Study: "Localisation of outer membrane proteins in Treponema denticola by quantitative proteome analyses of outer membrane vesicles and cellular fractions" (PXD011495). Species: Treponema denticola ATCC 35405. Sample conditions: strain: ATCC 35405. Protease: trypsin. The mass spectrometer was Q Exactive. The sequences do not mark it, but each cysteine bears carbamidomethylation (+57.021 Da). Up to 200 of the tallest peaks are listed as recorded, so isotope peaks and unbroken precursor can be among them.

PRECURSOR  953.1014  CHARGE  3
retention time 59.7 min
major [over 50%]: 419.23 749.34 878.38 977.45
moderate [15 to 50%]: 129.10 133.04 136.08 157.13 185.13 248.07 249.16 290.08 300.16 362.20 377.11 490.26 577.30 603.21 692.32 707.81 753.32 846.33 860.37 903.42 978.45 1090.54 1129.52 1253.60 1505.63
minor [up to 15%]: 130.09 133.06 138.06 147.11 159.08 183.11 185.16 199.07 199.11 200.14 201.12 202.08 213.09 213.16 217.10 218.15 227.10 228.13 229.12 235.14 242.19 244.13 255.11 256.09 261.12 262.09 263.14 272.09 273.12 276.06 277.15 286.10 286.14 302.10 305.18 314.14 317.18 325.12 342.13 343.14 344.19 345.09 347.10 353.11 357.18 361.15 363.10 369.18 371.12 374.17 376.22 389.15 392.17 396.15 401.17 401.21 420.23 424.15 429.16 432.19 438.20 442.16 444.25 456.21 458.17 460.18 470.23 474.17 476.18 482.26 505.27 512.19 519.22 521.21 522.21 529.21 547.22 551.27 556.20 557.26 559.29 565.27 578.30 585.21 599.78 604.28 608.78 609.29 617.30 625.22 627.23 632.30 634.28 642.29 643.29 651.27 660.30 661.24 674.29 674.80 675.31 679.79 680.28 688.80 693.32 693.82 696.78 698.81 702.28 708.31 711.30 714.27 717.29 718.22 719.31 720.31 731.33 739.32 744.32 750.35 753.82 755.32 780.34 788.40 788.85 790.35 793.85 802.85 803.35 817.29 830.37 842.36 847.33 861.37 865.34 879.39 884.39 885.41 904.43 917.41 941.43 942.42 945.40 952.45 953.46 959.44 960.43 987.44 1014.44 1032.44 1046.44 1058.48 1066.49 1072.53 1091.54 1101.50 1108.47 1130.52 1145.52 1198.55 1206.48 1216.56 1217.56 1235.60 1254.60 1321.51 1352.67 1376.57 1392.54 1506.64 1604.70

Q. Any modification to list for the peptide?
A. No modifications to list.

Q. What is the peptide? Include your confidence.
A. LADCSLKDPESCEVYIVEGDSAGGSAK
Posterior probability: 99%

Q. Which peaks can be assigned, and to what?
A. 147.11 -> y1, 218.15 -> y2, 305.18 -> y3, 362.20 -> y4, 419.23 -> y5, 490.26 -> y6, 577.30 -> y7, 692.32 -> y8, 749.34 -> y9, 878.38 -> y10, 977.45 -> y11, 1090.54 -> y12, 1253.60 -> y13, 1352.67 -> y14, 185.13 -> b2, 300.16 -> b3, 460.18 -> b4, 547.22 -> b5, 660.30 -> b6, 788.40 -> b7, 903.42 -> b8, 1129.52 -> b10, 565.27 -> b10(2+), 1216.56 -> b11, 608.78 -> b11(2+), 1376.57 -> b12, 688.80 -> b12(2+), 1505.63 -> b13, 753.32 -> b13(2+), 1604.70 -> b14, 802.85 -> b14(2+), 884.39 -> b15(2+), 129.10 -> y1-H2O, 130.09 -> y1-NH3, 200.14 -> y2-H2O, 201.12 -> y2-NH3, 344.19 -> y4-H2O, 401.21 -> y5-H2O, 559.29 -> y7-H2O, 731.33 -> y9-H2O, 860.37 -> y10-H2O, 959.44 -> y11-H2O, 1072.53 -> y12-H2O, 1235.60 -> y13-H2O, 529.21 -> b5-H2O, 642.29 -> b6-H2O, 885.41 -> b8-H2O, 1198.55 -> b11-H2O, 599.78 -> b11-H2O(2+), 679.79 -> b12-H2O(2+), 680.28 -> b12-NH3(2+), 744.32 -> b13-H2O(2+), 793.85 -> b14-H2O(2+), 157.13 -> a2, 432.19 -> a4, 519.22 -> a5, 632.30 -> a6, 159.08 -> int SA, 185.16 -> int IV-CO, 199.11 -> int PE-CO, 202.08 -> int GGS, 213.09 -> int DP, 213.16 -> int IV, 227.10 -> int PE, 229.12 -> int EV, 235.14 -> int VY-CO, 242.19 -> int LK, 244.13 -> int KD, 248.07 -> int CS, 249.16 -> int YI-CO, 262.09 -> int CE-CO, 263.14 -> int VY, 273.12 -> int SAGG, 276.06 -> int DC, 277.15 -> int YI, 290.08 -> int CE, 314.14 -> int PES, 342.13 -> int DPE, 343.14 -> int CSL-H2O, 345.09 -> int DCS-H2O, 347.10 -> int ADC, 361.15 -> int CSL, 363.10 -> int DCS, 376.22 -> int VYI, 377.11 -> int ESC, 389.15 -> int CEV, 401.17 -> int VEGD, 429.16 -> int DPES, 444.25 -> int SLKD, 470.23 -> int KDPE, 474.17 -> int PESC, 476.18 -> int DCSL, 505.27 -> int EVYI, 603.21 -> int PESCE, 702.28 -> int PESCEV, 133.04 -> imm C(cam), 136.08 -> imm Y, 420.23 -> y5 13C, 578.30 -> y7 13C, 609.29 -> b11(2+) 13C, 643.29 -> b6-H2O 13C, 693.32 -> y8 13C, 750.35 -> y9 13C, 753.82 -> b13(2+) 13C, 803.35 -> b14(2+) 13C, 861.37 -> y10-H2O 13C, 879.39 -> y10 13C, 904.43 -> b8 13C, 960.43 -> y11-H2O 13C, 978.45 -> y11 13C, 1091.54 -> y12 13C, 1130.52 -> b10 13C, 1217.56 -> b11 13C, 1254.60 -> y13 13C, 1506.64 -> b13 13C

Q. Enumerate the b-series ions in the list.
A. b2, b3, b4, b5, b6, b7, b8, b10, b11, b12, b13, b14 and b15.